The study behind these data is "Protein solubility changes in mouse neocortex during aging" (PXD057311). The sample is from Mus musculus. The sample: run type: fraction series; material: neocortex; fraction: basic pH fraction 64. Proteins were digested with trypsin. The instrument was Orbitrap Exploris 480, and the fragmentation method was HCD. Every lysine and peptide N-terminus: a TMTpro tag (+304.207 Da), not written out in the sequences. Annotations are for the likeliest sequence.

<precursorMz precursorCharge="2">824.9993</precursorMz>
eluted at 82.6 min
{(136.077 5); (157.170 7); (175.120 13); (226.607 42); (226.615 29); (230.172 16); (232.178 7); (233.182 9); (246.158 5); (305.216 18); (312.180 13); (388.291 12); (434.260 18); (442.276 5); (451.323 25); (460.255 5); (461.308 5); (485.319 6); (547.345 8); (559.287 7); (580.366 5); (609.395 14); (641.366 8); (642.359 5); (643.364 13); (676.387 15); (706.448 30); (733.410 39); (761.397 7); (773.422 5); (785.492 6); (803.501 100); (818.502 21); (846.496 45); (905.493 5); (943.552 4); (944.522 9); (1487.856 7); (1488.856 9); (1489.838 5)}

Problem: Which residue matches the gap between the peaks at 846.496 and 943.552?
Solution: A difference of 97.056 is observed; it matches proline (P), residue mass 97.053.

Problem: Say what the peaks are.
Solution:
- 451.323: y1
- 609.395: y3
- 706.448: y4
- 803.501: y5
- 434.260: b1
- 547.345: b2
- 676.387: b3
- 733.410: b4
- 846.496: b5
- 943.552: b6
- 785.492: y5-H2O
- 818.502: a5
- 305.216: intact tag

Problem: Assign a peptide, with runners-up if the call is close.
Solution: ELEGLPPGTK (prob. 0.99)

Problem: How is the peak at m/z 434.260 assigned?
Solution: Peak m/z 434.260 -> b1: the first residue (E), charge 1+.

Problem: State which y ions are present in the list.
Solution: y1, y3, y4 and y5.